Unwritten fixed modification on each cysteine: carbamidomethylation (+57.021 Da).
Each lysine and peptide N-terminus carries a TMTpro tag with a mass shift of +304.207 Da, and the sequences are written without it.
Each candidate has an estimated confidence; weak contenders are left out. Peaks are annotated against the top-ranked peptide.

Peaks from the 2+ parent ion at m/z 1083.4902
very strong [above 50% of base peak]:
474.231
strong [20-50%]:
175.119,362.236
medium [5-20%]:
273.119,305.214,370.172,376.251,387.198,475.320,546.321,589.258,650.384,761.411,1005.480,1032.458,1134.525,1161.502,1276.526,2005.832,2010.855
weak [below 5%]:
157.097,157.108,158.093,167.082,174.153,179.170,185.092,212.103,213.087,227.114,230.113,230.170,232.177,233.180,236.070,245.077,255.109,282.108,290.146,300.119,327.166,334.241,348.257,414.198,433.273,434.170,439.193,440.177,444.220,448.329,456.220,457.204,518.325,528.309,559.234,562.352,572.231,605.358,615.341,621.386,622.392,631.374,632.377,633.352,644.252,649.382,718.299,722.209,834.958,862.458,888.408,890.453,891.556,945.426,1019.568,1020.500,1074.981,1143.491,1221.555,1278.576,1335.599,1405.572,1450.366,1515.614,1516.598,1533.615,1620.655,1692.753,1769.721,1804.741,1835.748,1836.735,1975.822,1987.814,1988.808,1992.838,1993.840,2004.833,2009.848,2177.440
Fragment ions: 175.12 y(1) +R, 290.15 y(2) +D, 387.20 y(3) +P, 474.23 y(4) +S, 589.26 y(5) +D, 718.30 y(6) +E, 888.41 y(8) +GI, 945.43 y(9) +G, 1032.46 y(10) +S, 1161.50 y(11) +E, 1276.53 y(12) +D, 1405.57 y(13) +E, 1533.62 y(14) +Q, 1620.66 y(15) +S, 1804.74 y(17) +PS, 362.24 b(1) +G, 546.32 b(3) +PS, 633.35 b(4) +S, 761.41 b(5) +Q, 890.45 b(6) +E, 1005.48 b(7) +D, 1134.53 b(8) +E, 1221.56 b(9) +S, 1278.58 b(10) +G, 1335.60 b(11) +G, 1692.75 b(14) +IED, 157.11 y(1)-H2O, 158.09 y(1)-NH3, 273.12 y(2)-NH3, 370.17 y(3)-NH3, 456.22 y(4)-H2O, 457.20 y(4)-NH3, 572.23 y(5)-NH3, 1143.49 y(11)-H2O, 1515.61 y(14)-H2O, 1516.60 y(14)-NH3, 528.31 b(3)-H2O, 615.34 b(4)-H2O, 334.24 a(1), 518.33 a(3), 605.36 a(4), 862.46 a(6), 1074.98 parent-NH3++, 157.10 PS-CO internal, 167.08 PS-H2O internal, 185.09 PS internal, 213.09 PD internal, 245.08 ED internal, 282.11 DSP-H2O internal, 300.12 DSP internal, 644.25 PSSQED internal, 305.21 cleaved tag
Potential peptides:
1. GPSSQEDESGGIEDSPDR | 99%
Elemental formula: C80[13C]7H137N23[15N]2O39; Precursor error: -1.0 ppm; Matched intensity: 72%; Backbone bonds with an ion: 16 of 17; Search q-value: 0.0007; Protein match: Band 4.1-like protein 1 (Epb41l1, Q9WTP0); Taxon: Rattus norvegicus; Measured neutral mass: 2164.966 Da; Order not fixed by the main ion series: P2-S3

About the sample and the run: The sample was taken from Rattus norvegicus. The sample: material: whole brain. Digest: trypsin. MS/MS on Orbitrap Fusion, fragmentation by HCD.